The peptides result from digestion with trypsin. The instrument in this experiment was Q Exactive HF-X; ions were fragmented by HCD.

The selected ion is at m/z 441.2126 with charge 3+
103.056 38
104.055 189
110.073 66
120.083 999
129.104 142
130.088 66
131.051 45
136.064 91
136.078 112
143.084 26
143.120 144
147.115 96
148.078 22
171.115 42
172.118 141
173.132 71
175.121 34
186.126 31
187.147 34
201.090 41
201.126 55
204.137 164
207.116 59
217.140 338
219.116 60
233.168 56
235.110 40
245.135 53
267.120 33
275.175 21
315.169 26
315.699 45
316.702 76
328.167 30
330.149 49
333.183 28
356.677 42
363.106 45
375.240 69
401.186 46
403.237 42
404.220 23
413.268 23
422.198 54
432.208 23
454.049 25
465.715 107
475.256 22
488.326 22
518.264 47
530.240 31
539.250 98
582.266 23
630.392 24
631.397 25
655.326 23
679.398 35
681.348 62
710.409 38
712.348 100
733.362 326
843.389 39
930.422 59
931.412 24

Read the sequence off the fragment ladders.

Charge 3+ and m/z 441.2126 put the neutral mass of the precursor at 1320.616 Da.

For the y series, read from the C-terminus and start from water plus a proton (19.018):
y1 147.115: +128.097 = K
y2 204.137: +57.022 = G
y3 275.175: +71.038 = A
y(n) 403.237: +128.062 = perhaps Q, or A + G (order unknown)
y(n) 518.264: +115.027 = D
y(n) 655.326: +137.062 = H
y(n) 712.348: +57.022 = G
y(n) 843.389: +131.041 = M
y(n) 930.422: +87.033 = S
Gap from the last y ion to MH+: 391.20 = unidentified residues

Partial sequence: {391.20}SMGHD{128.062}AGK.

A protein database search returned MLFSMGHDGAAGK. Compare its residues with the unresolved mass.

The gap of 391.20 is MLF, calculated 391.193.
The gap of 128.062 is GA, calculated 128.059.
Whole peptide: calculated 1320.595 Da, measured 1320.616.

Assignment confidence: confident, 99%
Peak annotations: 147.115 [y1] | 204.137 [y2] | 275.175 [y3] | 403.237 [y5] | 518.264 [y6] | 655.326 [y7] | 328.167 [y7^2+] | 712.348 [y8] | 356.677 [y8^2+] | 843.389 [y9] | 422.198 [y9^2+] | 930.422 [y10] | 465.715 [y10^2+] | 539.250 [y11^2+] | 245.135 [b2] | 129.104 [y1-H2O] | 130.088 [y1-NH3] | 186.126 [y2-H2O] | 530.240 [y11-H2O^2+] | 217.140 [a2] | 143.084 [AA internal] | 207.116 [FS-CO internal] | 235.110 [FS internal] | 104.055 [imm M] | 110.073 [imm H] | 120.083 [imm F]